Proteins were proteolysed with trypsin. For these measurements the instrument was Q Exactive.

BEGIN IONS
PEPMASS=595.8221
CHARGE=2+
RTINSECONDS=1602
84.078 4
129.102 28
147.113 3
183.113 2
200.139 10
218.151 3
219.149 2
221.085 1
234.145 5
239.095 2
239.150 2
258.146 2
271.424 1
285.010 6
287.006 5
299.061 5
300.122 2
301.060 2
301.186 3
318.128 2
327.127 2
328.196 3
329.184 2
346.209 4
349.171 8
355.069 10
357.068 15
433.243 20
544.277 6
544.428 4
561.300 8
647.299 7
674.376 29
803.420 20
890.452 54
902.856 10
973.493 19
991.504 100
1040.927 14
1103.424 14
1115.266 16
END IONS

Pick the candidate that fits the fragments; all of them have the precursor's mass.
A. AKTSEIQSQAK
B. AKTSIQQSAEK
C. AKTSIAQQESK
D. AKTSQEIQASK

The answer is AKTSEIQSQAK, option A.

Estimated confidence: 0.99
Ions assigned: 129.102 is y1-H2O, 147.113 is y1, 183.113 is b2-NH3, 200.139 is b2, 218.151 is y2, 301.186 is b3, 318.128 is internal TSE, 328.196 is y3-H2O, 329.184 is y3-NH3, 346.209 is y3, 433.243 is y4, 544.277 is y5-NH3, 561.300 is y5, 674.376 is y6, 803.420 is y7, 890.452 is y8, 973.493 is b9, 991.504 is y9